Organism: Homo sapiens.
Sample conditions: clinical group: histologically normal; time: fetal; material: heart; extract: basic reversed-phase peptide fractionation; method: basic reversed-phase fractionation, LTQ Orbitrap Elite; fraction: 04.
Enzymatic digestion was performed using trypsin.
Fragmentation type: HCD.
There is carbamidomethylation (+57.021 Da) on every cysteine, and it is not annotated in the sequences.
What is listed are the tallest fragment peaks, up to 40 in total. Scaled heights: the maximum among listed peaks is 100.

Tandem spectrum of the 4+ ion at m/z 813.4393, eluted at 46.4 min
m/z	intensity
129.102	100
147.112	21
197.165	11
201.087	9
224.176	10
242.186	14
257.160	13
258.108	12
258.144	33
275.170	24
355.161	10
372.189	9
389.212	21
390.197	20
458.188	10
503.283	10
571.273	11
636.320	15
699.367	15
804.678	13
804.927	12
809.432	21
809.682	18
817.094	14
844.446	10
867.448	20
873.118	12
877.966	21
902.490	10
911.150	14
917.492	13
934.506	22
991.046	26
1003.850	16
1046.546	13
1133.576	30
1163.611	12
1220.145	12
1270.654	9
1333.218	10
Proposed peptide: KLAEQELIETSERVQLLHSQNTSLIN[+0.9840]QK
Estimated confidence: favoured, 80%
Other contenders: KLAEQELIETSERVQLLHSQ[+0.9840]NTSLINQK, outside chance, 10%
Neutral mass: 3249.728 Da
What each peak is for the leading candidate: 129.102 (y1-H2O), 258.144 (y2-NH3), 1133.576 (y10), 991.046 (b17++), 275.170 (y2), 934.506 (b16++), 877.966 (b15++), 147.112 (y1), 390.197 (y3), 1003.850 (y26+++), 699.367 (b6), 242.186 (b2), 1046.546 (y9), 257.160 (y2-H2O), 258.108 (int(EQ)), 804.927 (b14-H2O++), 1220.145 (y21++), 1163.611 (y20++), 503.283 (y4), 458.188 (int(AEQE)), 224.176 (b2-H2O), 372.189 (y3-H2O), 201.087 (int(AE))